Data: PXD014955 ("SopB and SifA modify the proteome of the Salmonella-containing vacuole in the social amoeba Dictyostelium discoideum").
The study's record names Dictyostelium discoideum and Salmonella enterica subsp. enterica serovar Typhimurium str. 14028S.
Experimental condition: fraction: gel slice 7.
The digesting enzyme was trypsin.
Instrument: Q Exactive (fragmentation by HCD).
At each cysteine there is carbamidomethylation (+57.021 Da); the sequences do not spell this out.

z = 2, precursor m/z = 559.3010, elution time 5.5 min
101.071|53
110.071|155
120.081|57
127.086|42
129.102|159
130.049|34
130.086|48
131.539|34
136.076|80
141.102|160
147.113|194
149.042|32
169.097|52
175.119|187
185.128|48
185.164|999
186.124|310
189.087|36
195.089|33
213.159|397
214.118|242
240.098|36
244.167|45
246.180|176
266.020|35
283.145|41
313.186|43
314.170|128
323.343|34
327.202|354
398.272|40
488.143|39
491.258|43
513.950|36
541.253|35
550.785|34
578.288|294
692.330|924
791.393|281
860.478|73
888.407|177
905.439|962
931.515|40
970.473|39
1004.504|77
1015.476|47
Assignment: IVNVNSSTQR (near certain)
Monoisotopic mass: 1116.5887 Da
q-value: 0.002
Precursor neutral mass: 1116.587 Da
Order taken from the database: S7-Q9
Interpreted peaks: {"imm Q": 101.07, "y1+": 175.12, "a2+": 185.16, "VN-CO internal": 186.12, "ST internal": 189.09, "b2+": 213.16, "VN internal": 214.12, "VNV internal": 313.19, "b3+": 327.20, "y4+": 491.26, "p-NH3++": 550.79, "y5+": 578.29, "y6+": 692.33, "y7+": 791.39, "y8-NH3+": 888.41, "y8+": 905.44, "y9+": 1004.50}